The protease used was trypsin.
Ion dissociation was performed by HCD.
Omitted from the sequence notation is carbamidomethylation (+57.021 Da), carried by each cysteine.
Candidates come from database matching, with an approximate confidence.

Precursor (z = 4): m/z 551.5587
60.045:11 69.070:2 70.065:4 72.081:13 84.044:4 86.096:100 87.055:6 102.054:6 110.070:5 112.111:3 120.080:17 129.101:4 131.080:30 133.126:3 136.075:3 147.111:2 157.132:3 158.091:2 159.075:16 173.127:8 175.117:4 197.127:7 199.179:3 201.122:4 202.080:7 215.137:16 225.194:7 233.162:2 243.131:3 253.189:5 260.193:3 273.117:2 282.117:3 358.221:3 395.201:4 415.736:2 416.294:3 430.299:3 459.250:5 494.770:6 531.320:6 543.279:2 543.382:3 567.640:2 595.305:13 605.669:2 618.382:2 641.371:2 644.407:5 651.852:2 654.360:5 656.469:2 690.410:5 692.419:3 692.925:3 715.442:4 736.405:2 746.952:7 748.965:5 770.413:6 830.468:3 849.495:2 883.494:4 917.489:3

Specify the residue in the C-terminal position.
Arginine (R)

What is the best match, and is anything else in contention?
  EIFLRELISNASDALDKIR | 99%

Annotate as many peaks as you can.
60.05: imm(S)
84.04: imm(E-H2O)
86.10: imm(L/I)
87.06: imm(N)
102.05: a1
120.08: imm(F)
131.08: internal AS-CO
158.09: y1-NH3
159.08: internal AS
173.13: internal IS-CO
175.12: y1
201.12: internal IS
202.08: internal SN
215.14: a2
243.13: b2
273.12: internal SNA
358.22: y6++
415.74: y7++
416.29: y3
459.25: y8++
494.77: y9++
531.32: y4
543.28: y10-NH3++
567.64: y15+++
595.31: y11++
641.37: b5-H2O
644.41: y5
651.85: y12++
654.36: y17+++
715.44: y6
770.41: b6-H2O
830.47: y7
883.49: b7-H2O
917.49: y8

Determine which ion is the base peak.
Identity of m/z 86.096: imm(L/I) - the immonium ion of leucine or isoleucine.